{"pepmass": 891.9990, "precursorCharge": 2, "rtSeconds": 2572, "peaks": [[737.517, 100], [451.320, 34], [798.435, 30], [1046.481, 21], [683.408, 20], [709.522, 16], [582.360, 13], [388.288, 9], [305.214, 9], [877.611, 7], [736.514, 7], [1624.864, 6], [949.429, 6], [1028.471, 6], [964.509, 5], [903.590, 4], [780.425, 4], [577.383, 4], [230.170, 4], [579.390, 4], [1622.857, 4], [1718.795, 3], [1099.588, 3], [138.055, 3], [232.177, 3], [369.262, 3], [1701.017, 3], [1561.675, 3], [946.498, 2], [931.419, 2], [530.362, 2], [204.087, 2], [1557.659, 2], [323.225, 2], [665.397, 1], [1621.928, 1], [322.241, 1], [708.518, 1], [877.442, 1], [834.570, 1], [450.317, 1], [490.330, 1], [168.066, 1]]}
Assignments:
451.320: y1 +K(+304.21)
582.360: y2 +M
683.408: y3 +T
798.435: y4 +D
949.429: y5 +C(+47.98)
1046.481: y6 +P
737.517: b1 +(+304.21)-K(+304.21)
834.570: b2 +P
665.397: y3-H2O
780.425: y4-H2O
931.419: y5-H2O
1028.471: y6-H2O
709.522: a1
305.214: cleaved tag
Candidate sequences:
1) (+304.21)-K(+304.21)PC(+47.98)DTMK(+304.21) 90%
Molecular formula: C57[13C]21H134N12[15N]6O23S2 | Error: -0.2 ppm | Share of listed intensity explained: 75% | Cleavages seen: 6 of 6 | Observed mass: 1781.983 Da

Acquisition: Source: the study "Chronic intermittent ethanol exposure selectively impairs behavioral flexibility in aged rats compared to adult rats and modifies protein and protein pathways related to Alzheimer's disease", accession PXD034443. The sample derives from Rattus norvegicus. The sample: material: hippocampus; time: aged (70 weeks old at start); tmt mix: ethanol gavage and water gavage rats; fraction: 6. Protein digestion was performed with trypsin. Which instrument? Q Exactive HF.